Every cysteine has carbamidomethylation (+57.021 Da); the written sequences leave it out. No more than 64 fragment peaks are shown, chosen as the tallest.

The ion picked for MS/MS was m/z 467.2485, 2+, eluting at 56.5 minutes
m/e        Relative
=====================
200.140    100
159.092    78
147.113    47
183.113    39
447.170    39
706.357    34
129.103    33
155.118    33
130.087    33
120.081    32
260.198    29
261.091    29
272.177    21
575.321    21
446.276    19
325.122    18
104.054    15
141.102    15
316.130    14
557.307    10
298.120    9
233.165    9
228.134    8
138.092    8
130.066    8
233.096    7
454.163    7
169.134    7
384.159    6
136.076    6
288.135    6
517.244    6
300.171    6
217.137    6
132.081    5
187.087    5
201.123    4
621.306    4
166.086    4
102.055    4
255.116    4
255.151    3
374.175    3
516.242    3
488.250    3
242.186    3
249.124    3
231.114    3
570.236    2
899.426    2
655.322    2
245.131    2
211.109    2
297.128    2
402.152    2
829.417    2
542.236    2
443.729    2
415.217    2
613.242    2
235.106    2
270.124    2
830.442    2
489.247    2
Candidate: NLMEWIK
How sure: near certain
Precursor error: +3.7 ppm; Intensity explained: 69%; Bond coverage: 5 of 6; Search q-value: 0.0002; Measured neutral mass: 932.482 Da
What each peak is: immonium E at 102.06 | immonium M at 104.05 | y1-H2O at 129.10 | y1-NH3 at 130.09 | y1 at 147.11 | immonium W at 159.09 | a2 at 200.14 | b2-NH3 at 211.11 | int. LM-CO at 217.14 | b2 at 228.13 | int. ME-CO at 233.10 | y2-H2O at 242.19 | int. LM at 245.13 | y2 at 260.20 | int. ME at 261.09 | int. WI-CO at 272.18 | int. EW-CO at 288.14 | int. EW-H2O at 298.12 | int. WI at 300.17 | int. EW at 316.13 | int. LME at 374.18 | y3 at 446.28 | int. MEW at 447.17 | y4-H2O at 557.31 | y4 at 575.32 | y5 at 706.36

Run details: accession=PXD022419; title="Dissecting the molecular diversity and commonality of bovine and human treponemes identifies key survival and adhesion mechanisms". Sample conditions: material: cell pellet. Proteolysis: trypsin. The instrument in this experiment was Q Exactive.